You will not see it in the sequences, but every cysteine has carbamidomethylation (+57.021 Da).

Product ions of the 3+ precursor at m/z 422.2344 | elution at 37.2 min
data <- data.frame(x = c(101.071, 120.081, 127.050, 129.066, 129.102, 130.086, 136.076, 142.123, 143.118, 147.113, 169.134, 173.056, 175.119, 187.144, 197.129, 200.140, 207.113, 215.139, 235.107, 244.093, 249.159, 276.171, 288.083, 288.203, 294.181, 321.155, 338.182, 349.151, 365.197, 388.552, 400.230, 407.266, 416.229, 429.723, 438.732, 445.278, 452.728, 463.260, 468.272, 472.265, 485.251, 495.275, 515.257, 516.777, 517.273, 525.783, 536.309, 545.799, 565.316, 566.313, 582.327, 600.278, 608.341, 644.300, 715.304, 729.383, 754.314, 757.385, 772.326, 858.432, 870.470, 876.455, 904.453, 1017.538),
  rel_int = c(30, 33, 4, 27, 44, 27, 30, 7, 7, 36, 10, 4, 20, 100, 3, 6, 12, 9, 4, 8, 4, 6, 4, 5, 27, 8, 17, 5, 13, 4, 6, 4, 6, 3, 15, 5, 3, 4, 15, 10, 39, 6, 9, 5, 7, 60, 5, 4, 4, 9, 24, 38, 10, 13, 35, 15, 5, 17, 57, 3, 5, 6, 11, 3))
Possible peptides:
  TIDRKDEIFK (0.99)
Share of listed intensity explained: 48% | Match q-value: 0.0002 | Protein match: DUF4468 domain-containing protein (PBR_0165, D8DYB2) | Location: 229-238 | Neutral mass: 1263.681 Da | Residues the ladder does not order: R4-D6
Assigned peaks: 120.081: Imm-F, 129.102: y1-H2O, 130.086: y1-NH3, 147.113: y1, 187.144: a2, 197.129: b2-H2O, 215.139: b2, 276.171: y2-H2O, 294.181: y2, 365.197: b6++, 388.552: y9+++, 400.230: int DRK, 407.266: y3, 416.229: p-H2O+++, 429.723: b7++, 468.272: y7++, 515.257: int DRKD, 516.777: y8-H2O++, 517.273: y8-NH3++, 525.783: y8++, 536.309: y4, 582.327: y9++, 729.383: b6, 858.432: b7
Likely also present: AGDDFYR (2+), giving 129.066: b2, 175.119: y1, 244.093: b3, 338.182: y2, 485.251: y3, 600.278: y4, 715.304: y5, 772.326: y6

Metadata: The sample comes from Segatella baroniae B14. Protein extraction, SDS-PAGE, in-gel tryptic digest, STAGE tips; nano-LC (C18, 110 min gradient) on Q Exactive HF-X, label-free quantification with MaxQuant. Sample details: strain: B14; material: cells; medium: M2-B. Digest: trypsin. The spectra were recorded with HCD fragmentation.